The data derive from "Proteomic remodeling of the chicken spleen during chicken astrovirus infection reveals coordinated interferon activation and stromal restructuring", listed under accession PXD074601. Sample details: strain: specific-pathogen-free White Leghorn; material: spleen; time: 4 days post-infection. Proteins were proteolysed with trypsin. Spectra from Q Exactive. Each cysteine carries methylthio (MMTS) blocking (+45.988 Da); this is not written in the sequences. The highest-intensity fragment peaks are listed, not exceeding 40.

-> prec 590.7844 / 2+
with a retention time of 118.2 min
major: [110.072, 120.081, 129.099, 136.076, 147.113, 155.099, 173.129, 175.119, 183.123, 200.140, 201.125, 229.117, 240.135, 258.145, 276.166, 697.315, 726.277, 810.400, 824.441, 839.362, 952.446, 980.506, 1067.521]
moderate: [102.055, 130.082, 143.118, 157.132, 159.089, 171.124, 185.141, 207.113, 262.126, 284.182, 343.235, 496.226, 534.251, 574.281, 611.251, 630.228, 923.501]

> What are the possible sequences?
IDLLDDSCIK (0.99)

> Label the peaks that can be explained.
147.113 -> y1 | 496.226 -> y4 | 611.251 -> y5 | 726.277 -> y6 | 839.362 -> y7 | 952.446 -> y8 | 229.117 -> b2 | 201.125 -> a2
Probable second peptide in the scan: ISGLIYEETR/2 at m/z 590.81, with 175.119 -> y1 | 258.145 -> b3 | 276.166 -> y2 | 534.251 -> y4 | 697.315 -> y5 | 810.400 -> y6 | 980.506 -> y8